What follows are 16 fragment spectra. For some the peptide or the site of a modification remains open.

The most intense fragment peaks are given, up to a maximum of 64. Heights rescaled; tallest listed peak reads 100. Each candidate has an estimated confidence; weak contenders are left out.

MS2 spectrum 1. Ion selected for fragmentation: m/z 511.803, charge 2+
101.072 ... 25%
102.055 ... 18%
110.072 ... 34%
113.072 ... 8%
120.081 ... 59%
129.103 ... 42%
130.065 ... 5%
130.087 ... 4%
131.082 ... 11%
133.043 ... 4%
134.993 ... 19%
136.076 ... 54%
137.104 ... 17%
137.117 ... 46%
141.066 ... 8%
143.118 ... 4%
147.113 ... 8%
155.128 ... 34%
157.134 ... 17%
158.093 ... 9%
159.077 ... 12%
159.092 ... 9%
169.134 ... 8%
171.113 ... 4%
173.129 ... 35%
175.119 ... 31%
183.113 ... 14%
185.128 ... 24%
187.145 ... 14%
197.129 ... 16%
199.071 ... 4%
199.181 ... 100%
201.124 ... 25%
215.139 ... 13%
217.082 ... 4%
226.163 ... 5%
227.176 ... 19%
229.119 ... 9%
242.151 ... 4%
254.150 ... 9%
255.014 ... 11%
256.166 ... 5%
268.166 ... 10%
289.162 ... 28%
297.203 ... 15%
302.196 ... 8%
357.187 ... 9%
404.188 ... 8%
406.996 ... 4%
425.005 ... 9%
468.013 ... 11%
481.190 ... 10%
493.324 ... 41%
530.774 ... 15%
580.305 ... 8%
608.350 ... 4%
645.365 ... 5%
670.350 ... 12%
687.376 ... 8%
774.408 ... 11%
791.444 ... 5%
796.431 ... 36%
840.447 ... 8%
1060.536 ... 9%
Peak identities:
ion	m/z
a(2)	199.181
y(1)-H2O	137.117
y(5)	493.324
y(8)	796.431
y(1)	155.128
b(2)	227.176
y(3)	297.203
internal PVA	268.166
y(2)	226.163
y(6)	608.350
internal VAA	242.151
Interpretation: LLSTDPVAAK(+8.01), probability 0.99
Formula: C39[13C]6H79N9[15N]2O15; Calculated monoisotopic mass: 1021.5899 Da; Intensity explained: 29%; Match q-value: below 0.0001; Protein match: AP-1 complex subunit beta-1 (AP1B1, Q10567)

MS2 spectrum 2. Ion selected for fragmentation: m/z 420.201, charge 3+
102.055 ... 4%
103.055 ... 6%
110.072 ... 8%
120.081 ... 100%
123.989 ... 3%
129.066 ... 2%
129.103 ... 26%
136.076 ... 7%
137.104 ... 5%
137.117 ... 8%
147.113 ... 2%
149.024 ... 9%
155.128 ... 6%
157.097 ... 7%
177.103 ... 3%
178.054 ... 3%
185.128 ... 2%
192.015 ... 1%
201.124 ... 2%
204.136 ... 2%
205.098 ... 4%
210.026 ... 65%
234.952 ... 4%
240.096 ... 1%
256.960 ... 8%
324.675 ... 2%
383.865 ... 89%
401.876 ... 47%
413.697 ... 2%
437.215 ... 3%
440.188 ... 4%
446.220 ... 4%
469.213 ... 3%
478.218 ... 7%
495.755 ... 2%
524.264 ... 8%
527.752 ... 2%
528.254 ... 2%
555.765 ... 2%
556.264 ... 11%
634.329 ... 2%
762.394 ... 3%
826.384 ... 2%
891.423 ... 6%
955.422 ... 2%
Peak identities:
ion	m/z
immonium F	120.081
y(9)++	556.264
y(1)-H2O	137.117
y(9)-CH4SO++	524.264
y(7)++	478.218
y(1)	155.128
immonium E	102.055
b(2)	205.098
y(7)-CH4SO++	446.220
y(7)-H2O++	469.213
a(2)	177.103
y(7)	955.422
y(8)++ iso1	528.254
y(8)++	527.752
y(6)	826.384
y(8)-CH4SO++	495.755
y(5)-CH4SO	634.329
y(6)++	413.697
Interpretation: FGVEQDR(+10.01)M(+15.99)DK(+8.01), probability 0.75

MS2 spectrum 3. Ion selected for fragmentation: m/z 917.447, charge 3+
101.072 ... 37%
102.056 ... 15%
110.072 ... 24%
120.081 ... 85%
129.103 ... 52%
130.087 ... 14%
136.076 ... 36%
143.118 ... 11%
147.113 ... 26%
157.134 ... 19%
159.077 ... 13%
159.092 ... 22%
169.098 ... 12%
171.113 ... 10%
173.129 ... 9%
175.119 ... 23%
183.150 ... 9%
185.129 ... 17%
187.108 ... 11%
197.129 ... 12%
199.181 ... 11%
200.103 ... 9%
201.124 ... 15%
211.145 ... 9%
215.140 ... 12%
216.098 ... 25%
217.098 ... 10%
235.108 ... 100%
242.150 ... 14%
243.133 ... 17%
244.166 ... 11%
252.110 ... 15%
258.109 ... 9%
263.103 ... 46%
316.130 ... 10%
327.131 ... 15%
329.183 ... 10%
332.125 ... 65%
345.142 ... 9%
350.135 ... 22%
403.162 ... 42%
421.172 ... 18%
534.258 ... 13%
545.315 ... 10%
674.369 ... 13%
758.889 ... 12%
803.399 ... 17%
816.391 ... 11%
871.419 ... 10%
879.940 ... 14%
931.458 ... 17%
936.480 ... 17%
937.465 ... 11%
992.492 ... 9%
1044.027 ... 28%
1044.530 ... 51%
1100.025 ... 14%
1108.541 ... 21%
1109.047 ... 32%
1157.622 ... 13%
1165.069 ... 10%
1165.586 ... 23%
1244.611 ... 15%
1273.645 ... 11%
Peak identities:
ion	m/z
a(2)	235.108
immonium F	120.081
b(3)-H2O	332.125
y(1)-H2O	129.103
y(8)	1044.530
b(2)	263.103
b(4)-H2O	403.162
immonium Q	101.072
y(18)++ iso1	1109.047
y(17)++	1044.027
y(1)	147.113
internal SQ	216.098
b(3)	350.135
y(18)++	1108.541
internal AL-CO	157.134
b(4)	421.172
y(7)	931.458
y(15)++	936.480
internal AL	185.129
internal LE	243.133
y(6)	803.399
internal ESQ-H2O	327.131
immonium E	102.056
y(18)-NH3++	1100.025
y(1)-NH3	130.087
internal QL	242.150
y(14)++	879.940
b(5)	534.258
internal SA	159.077
y(5)	674.369
y(9)	1157.622
internal LE-CO	215.140
y(19)++	1165.069
y(4)	545.315
y(14)-NH3++	871.419
internal SQL	329.183
internal QE	258.109
internal ESQ	345.142
Interpretation: DFSALESQLQDTQELLQEENRQK selected as M+1, probability 0.55; DFSALESQ(+0.98)LQDTQELLQEENRQK, probability 0.20; DFSALESQLQDTQ(+0.98)ELLQEENRQK, probability 0.05

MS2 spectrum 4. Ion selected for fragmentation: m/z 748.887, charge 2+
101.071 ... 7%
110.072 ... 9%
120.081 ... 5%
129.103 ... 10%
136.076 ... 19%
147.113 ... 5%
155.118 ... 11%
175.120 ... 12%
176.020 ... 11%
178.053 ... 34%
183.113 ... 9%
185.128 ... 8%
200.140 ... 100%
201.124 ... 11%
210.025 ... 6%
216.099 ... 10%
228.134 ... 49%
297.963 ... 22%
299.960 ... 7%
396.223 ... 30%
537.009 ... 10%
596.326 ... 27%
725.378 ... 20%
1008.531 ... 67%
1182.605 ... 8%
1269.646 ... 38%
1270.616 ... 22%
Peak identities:
ion	m/z
a(2)	200.140
y(10)	1008.531
b(2)	228.134
y(13)	1269.646
y(4)	396.223
y(7)	725.378
internal IS	201.124
internal IS-H2O	183.113
y(12)	1182.605
y(1)	185.128
Interpretation: NISSSPSVESLPGGR(+10.01), probability 0.90
Formula: C55[13C]6H103N15[15N]4O24; Calculated monoisotopic mass: 1495.7506 Da; Intensity explained: 60%; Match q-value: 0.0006; Protein match: TBC1 domain family member 5 (TBC1D5, Q92609)

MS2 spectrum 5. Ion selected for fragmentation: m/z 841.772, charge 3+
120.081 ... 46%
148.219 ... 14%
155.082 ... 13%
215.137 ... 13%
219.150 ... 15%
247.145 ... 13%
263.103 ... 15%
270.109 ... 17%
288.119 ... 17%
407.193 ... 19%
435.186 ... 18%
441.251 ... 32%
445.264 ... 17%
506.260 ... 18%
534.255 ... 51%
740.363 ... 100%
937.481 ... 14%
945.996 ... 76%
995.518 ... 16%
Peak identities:
ion	m/z
y(7)	740.363
y(18)++	945.996
b(5)	534.255
immonium F	120.081
y(4)	441.251
a(4)	407.193
a(5)	506.260
b(4)	435.186
b(3)	288.119
internal PGPGK(+8.01)	445.264
b(3)-H2O	270.109
y(19)++	995.518
internal FV-CO	219.150
internal DF	263.103
y(18)-NH3++	937.481
internal FV	247.145
internal IT	215.137
b(2)-H2O	155.082
Interpretation: ATDFVVPGPGK(+8.01)VEITYTPSDGTQK(+8.01), probability 0.90
Formula: C100[13C]12H175N23[15N]4O38; Calculated monoisotopic mass: 2522.2875 Da; Intensity explained: 97%; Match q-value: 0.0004; Protein match: Isocitrate dehydrogenase [NADP] cytoplasmic (IDH1, O75874)

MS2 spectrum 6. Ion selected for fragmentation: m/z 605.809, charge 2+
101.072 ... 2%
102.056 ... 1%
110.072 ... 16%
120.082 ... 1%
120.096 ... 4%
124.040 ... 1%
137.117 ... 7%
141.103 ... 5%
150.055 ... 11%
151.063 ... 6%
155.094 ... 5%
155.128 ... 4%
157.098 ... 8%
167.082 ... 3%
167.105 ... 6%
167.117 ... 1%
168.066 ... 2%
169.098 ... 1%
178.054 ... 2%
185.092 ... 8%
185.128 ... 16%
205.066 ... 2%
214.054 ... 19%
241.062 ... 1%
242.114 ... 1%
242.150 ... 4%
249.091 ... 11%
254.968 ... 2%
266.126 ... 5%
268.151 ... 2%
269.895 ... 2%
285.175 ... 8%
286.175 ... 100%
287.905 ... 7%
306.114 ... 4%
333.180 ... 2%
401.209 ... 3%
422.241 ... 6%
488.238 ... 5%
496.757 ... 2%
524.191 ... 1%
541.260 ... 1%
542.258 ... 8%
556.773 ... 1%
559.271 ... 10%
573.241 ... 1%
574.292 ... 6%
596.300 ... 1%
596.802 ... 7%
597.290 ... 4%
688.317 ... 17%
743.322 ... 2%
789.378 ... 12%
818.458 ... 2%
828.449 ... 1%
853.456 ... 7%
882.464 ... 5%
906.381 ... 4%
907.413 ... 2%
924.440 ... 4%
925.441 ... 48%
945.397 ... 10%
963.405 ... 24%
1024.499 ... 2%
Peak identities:
ion	m/z
y(2)	286.175
b(8)	925.441
y(1)	185.128
y(6)	789.378
internal PS	185.092
internal PS-CO	157.098
precursor-H2O++	596.802
b(4)	422.241
a(2)	141.103
precursor-NH3++	597.290
internal PS-H2O	167.082
immonium Q	101.072
b(2)	169.098
y(1)-H2O	167.117
Interpretation: APSR(+10.01)PYQDTR(+10.01), probability 0.98
Formula: C38[13C]12H79N9[15N]8O17; Calculated monoisotopic mass: 1209.6005 Da; Intensity explained: 46%; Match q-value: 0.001; Protein match: Tight junction protein 2 (TJP2, Q9UDY2)

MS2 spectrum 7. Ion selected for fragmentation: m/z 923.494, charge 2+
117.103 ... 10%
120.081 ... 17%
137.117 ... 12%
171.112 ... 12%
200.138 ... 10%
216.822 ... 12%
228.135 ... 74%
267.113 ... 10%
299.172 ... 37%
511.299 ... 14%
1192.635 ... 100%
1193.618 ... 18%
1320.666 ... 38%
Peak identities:
ion	m/z
y(11)	1192.635
b(2)	228.135
b(3)	299.172
y(5)	511.299
y(1)-H2O	137.117
internal LG	171.112
a(2)	200.138
Interpretation: VQANLGAPDINIEGLDAK(+8.01), probability 0.90
Formula: C73[13C]6H132N20[15N]2O28; Calculated monoisotopic mass: 1844.9723 Da; Intensity explained: 71%; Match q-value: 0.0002; Protein match: Neuroblast differentiation-associated protein AHNAK (AHNAK, Q09666)

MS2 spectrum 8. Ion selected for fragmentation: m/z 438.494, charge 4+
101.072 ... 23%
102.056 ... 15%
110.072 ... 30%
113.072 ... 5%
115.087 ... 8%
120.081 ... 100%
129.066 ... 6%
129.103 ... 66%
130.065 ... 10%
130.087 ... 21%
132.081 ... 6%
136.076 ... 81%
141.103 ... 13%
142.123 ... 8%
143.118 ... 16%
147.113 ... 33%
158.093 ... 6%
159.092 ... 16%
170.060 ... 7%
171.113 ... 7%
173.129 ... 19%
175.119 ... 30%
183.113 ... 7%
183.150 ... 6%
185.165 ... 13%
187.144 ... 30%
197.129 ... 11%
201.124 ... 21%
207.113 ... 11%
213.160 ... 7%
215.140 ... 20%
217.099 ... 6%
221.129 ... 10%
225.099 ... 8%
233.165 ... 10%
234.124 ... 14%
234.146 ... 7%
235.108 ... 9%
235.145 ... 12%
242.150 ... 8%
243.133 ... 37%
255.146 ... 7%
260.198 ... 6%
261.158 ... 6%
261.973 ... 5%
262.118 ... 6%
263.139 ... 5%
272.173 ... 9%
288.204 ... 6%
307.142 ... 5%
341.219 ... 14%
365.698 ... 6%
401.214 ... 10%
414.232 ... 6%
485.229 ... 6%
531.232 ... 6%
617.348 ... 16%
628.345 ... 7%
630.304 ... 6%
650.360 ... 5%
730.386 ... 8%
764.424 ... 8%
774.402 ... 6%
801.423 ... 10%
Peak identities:
ion	m/z
immonium Y	136.076
y(1)-H2O	129.103
y(1)	147.113
immonium H	110.072
immonium Q	101.072
y(1)-NH3	130.087
b(3)	341.219
a(2)	185.165
y(7)++	401.214
y(7)	801.423
y(6)	730.386
b(2)	213.160
y(2)	234.146
y(6)++	365.698
Interpretation: VIQYLAYVASSH(+57.02)KSK, probability 0.25; VIQYLAYVASSHK(+57.02)SK, probability 0.15

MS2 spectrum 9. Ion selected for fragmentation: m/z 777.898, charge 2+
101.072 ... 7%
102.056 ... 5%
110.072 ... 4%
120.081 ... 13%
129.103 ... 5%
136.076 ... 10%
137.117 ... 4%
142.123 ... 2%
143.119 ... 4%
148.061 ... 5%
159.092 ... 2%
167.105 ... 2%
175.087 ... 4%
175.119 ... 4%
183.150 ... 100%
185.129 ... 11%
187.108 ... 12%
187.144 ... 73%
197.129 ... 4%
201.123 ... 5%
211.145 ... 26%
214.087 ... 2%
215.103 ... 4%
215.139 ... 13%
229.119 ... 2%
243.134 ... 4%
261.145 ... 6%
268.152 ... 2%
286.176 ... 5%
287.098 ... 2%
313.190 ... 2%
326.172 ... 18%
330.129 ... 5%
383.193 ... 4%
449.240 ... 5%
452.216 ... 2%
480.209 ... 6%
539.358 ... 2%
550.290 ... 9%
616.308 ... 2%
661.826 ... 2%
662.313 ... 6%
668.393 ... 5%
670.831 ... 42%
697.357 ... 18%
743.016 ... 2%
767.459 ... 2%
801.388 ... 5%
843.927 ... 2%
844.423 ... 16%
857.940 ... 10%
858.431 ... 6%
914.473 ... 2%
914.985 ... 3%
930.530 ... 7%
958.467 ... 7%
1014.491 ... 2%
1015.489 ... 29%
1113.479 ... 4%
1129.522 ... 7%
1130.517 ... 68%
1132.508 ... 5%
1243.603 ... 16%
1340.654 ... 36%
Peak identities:
ion	m/z
internal IP-CO	183.150
a(2)	187.144
y(9)	1130.517
y(11)++	670.831
y(11)	1340.654
y(8)	1015.489
internal IP	211.145
internal PID	326.172
y(5)	697.357
y(6)	844.423
y(10)	1243.603
immonium F	120.081
b(2)	215.139
y(1)	185.129
immonium Y	136.076
y(4)	550.290
y(7)	958.467
b(8)	858.431
y(11)-NH3++	662.313
y(3)	449.240
y(2)	286.176
internal ID-CO	201.123
internal PIDG	383.193
b(2)-H2O	197.129
y(11)-H2O++	661.826
internal ID	229.119
internal DGN	287.098
Interpretation: TIPIDGNFFTYTR(+10.01), probability 0.99
Formula: C66[13C]6H105N13[15N]4O21; Calculated monoisotopic mass: 1553.7754 Da; Intensity explained: 78%; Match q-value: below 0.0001; Protein match: Aldehyde dehydrogenase 1A1 (ALDH1A1, P00352)

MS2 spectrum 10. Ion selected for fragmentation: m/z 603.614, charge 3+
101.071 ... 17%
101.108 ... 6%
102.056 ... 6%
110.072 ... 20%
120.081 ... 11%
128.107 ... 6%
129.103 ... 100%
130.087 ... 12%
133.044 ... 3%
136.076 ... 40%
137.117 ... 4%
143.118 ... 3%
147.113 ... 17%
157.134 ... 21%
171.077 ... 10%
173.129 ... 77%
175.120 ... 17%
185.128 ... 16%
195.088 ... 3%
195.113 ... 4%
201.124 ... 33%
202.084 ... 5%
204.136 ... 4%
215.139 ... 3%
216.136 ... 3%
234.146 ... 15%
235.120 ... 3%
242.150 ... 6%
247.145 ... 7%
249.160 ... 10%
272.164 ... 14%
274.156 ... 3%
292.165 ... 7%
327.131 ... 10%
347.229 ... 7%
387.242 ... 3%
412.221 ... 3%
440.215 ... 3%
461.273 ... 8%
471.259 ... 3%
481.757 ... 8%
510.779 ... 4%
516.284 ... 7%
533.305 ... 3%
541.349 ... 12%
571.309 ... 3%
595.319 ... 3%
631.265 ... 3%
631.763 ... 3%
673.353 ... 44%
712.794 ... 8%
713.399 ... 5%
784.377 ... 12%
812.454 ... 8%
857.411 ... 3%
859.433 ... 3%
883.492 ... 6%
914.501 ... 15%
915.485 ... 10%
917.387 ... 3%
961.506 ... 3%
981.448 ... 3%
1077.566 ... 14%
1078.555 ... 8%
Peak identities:
ion	m/z
a(2)	173.129
immonium Y	136.076
b(2)	201.124
immonium H	110.072
immonium Q	101.071
y(1)	175.120
b(3)	272.164
y(11)++	712.794
immonium E	102.056
y(8)-CH4SO	981.448
y(10)++ iso1	631.763
y(10)++	631.265
y(7)	917.387
Interpretation: TVAIYSEQDTGQM(+15.99)H(+57.02)R, probability 0.25; TVAIYSEQD(+57.02)TGQM(+15.99)HR, probability 0.10

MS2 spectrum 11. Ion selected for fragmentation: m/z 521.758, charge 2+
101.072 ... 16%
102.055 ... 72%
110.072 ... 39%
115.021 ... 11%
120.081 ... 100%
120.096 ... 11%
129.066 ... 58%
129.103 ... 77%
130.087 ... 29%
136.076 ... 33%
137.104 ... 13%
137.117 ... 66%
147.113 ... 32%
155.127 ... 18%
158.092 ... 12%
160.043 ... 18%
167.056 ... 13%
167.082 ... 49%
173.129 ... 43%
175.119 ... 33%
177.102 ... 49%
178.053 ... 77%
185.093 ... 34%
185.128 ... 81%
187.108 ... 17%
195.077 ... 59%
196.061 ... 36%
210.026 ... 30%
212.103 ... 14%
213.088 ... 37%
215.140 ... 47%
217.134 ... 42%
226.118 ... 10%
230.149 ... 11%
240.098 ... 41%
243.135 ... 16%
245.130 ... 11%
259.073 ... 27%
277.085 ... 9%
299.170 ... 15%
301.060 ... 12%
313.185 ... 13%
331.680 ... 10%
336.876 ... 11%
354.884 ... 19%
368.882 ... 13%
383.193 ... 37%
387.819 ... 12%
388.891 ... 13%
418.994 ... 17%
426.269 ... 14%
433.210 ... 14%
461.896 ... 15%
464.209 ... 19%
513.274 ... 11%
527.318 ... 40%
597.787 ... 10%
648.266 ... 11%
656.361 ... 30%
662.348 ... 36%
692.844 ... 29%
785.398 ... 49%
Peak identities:
ion	m/z
y(1)	185.128
a(1)	102.055
y(6)	785.398
b(2)-H2O	240.098
y(4)	527.318
y(5)	656.361
immonium Q	101.072
y(3)	426.269
y(2)	313.185
Interpretation: EQEETIQR(+10.01), probability 0.99
Formula: C35[13C]6H69N9[15N]4O18; Calculated monoisotopic mass: 1041.4966 Da; Intensity explained: 19%; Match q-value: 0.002; Protein match: Syntaxin-5 (STX5, Q13190)

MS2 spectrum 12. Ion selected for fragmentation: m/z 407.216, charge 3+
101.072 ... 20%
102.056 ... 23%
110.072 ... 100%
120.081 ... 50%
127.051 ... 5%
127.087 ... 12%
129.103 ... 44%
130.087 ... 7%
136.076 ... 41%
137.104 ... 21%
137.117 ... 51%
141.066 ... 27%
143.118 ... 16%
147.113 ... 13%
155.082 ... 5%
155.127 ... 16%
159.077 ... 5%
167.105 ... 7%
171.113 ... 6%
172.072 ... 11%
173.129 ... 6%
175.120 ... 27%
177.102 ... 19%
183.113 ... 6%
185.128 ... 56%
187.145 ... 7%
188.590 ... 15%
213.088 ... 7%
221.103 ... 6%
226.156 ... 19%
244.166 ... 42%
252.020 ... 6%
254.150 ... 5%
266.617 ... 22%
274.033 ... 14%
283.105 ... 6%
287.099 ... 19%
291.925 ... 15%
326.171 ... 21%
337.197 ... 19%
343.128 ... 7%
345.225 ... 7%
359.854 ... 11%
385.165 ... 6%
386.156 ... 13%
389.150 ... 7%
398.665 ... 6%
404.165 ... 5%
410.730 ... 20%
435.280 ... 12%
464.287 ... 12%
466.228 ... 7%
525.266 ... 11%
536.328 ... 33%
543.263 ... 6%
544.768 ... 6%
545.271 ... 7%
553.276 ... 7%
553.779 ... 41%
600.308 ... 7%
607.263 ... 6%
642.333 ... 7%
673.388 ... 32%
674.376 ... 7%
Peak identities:
ion	m/z
immonium H	110.072
y(1)	185.128
immonium F	120.081
y(9)++	553.779
y(4)	536.328
y(5)	673.388
y(6)++	410.730
y(5)++	337.197
internal GND	287.099
a(2)	143.118
y(3)	435.280
y(8)++	525.266
y(9)-H2O++ iso1	545.271
y(9)-H2O++	544.768
b(2)	171.113
Interpretation: LGNDFHTNK(+8.01)R(+10.01), probability 0.99
Formula: C39[13C]12H80N12[15N]6O16; Calculated monoisotopic mass: 1218.6224 Da; Intensity explained: 39%; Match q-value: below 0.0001; Protein match: Small ribosomal subunit protein eS17 (RPS17, P08708)

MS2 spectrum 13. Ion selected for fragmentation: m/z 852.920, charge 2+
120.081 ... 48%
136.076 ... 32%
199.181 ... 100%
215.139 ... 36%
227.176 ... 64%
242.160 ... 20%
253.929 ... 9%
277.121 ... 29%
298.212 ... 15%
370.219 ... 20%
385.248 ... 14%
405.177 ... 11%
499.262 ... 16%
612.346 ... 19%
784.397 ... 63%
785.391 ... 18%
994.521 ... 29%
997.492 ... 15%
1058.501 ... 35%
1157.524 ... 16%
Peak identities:
ion	m/z
a(2)	199.181
b(2)	227.176
y(8)	784.397
immonium Y	136.076
y(4)	370.219
y(2)	242.160
y(6)	612.346
y(5)	499.262
y(11)	1157.524
y(10)	997.492
b(3)	298.212
b(4)	385.248
Interpretation: LIASYC(+57.02)NVGDIEGASK(+8.01), probability 0.99
Formula: C66[13C]6H117N17[15N]2O26S; Calculated monoisotopic mass: 1703.8280 Da; Intensity explained: 65%; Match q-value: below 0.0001; Protein match: Leucine-rich PPR motif-containing protein, mitochondrial (LRPPRC, P42704)

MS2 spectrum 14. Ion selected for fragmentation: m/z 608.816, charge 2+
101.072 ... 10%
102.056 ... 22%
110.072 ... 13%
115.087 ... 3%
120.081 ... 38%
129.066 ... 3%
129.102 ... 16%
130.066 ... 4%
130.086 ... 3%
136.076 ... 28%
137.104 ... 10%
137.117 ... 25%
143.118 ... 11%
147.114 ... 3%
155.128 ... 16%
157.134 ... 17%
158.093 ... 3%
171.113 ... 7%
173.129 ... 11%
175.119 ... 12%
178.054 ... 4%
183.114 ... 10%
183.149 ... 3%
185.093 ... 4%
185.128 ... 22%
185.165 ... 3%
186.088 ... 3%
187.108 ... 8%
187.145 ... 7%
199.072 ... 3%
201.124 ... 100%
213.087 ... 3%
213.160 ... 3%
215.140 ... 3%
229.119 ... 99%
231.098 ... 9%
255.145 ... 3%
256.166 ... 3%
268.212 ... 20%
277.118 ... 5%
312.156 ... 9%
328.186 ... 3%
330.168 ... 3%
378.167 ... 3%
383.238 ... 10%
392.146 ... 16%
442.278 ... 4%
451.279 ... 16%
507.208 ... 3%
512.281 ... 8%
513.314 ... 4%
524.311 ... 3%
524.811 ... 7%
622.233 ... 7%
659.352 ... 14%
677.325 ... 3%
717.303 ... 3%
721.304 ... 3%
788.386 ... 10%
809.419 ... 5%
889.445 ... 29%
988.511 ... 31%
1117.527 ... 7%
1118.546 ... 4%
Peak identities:
ion	m/z
a(2)	201.124
b(2)	229.119
immonium F	120.081
y(8)	988.511
y(7)	889.445
y(1)-H2O	137.117
immonium E	102.056
y(2)	268.212
y(1)	155.128
internal FED	392.146
y(5)	659.352
y(3)	383.238
y(6)	788.386
internal TE	231.098
internal EVT-H2O	312.156
y(4)	512.281
internal EF	277.118
internal EVT	330.168
b(3)	328.186
internal TEF	378.167
internal TEFE	507.208
internal TE-H2O	213.087
Interpretation: VEVTEFEDIK(+8.01), probability 0.99
Formula: C48[13C]6H85N9[15N]2O20; Calculated monoisotopic mass: 1215.6114 Da; Intensity explained: 61%; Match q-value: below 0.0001

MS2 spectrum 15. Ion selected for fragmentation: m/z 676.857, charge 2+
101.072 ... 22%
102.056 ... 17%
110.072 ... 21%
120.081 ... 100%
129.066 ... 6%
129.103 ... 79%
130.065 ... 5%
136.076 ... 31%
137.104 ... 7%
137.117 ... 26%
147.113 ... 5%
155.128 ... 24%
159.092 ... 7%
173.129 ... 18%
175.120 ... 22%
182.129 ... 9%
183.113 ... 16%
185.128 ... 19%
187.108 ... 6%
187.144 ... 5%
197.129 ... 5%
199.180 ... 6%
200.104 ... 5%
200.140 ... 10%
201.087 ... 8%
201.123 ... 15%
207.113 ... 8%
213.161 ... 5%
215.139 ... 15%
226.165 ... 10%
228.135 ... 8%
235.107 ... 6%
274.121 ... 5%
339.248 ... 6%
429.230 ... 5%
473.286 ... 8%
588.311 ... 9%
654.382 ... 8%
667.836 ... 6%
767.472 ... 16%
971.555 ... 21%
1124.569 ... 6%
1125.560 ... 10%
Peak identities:
ion	m/z
immonium F	120.081
y(1)-H2O	137.117
y(1)	155.128
y(9)	971.555
y(7)	767.472
y(2)	226.165
a(2)	207.113
y(6)	654.382
y(3)	339.248
b(2)	235.107
precursor-H2O++	667.836
internal IDSI	429.230
Interpretation: FSM(+15.99)GFIDSIIAK(+8.01), probability 0.99
Formula: C56[13C]6H97N11[15N]2O18S; Calculated monoisotopic mass: 1351.6937 Da; Intensity explained: 37%; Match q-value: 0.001; Protein match: ATP-binding cassette sub-family D member 3 (ABCD3, P28288)

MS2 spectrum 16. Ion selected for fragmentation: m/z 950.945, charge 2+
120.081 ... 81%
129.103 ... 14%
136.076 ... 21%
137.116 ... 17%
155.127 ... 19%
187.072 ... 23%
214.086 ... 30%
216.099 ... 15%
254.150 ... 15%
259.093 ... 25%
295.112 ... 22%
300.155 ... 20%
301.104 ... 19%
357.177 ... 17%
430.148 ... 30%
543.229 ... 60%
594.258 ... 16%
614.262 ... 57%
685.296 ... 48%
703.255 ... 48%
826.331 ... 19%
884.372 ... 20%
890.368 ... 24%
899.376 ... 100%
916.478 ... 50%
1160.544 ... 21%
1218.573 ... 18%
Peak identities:
ion	m/z
immonium F	120.081
y(8)	916.478
b(2)	187.072
y(10)	1160.544
immonium Y	136.076
b(3)	300.155
y(1)	155.127
y(1)-H2O	137.116
b(5)	594.258
Interpretation: ADIFM(+15.99)FDEPSSYLDVK(+8.01), probability 0.90
Formula: C80[13C]6H125N15[15N]2O29S; Calculated monoisotopic mass: 1899.8692 Da; Intensity explained: 32%; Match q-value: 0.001; Protein match: ATP-binding cassette sub-family E member 1 (ABCE1, P61221)

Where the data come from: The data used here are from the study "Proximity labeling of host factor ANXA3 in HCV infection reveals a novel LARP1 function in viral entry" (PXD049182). The study looks for host proteins near annexin A3 (ANXA3) in hepatitis C virus-infected hepatoma cells, using BioID2 proximity labeling with SILAC quantification. ANXA3-BioID2 or BioID2-only cells, HCV-infected or uninfected, were biotin-labeled. SILAC-labeled Huh7.5 cells, biotin labeling, streptavidin pull-down of mixed light/heavy lysates, SDS-PAGE and in-gel trypsin digestion; nanoAcquity C18 60 min gradient, Q Exactive DDA top15 HCD. The sample: organism: Homo sapiens; hepatitis C virus; strain: Huh7.5; material: cell lysate streptavidin pull-down; extract: biotinylated proteins, streptavidin enrichment, in-gel trypsin digest. Protein cleavage by trypsin. These are HCD spectra acquired on Q Exactive.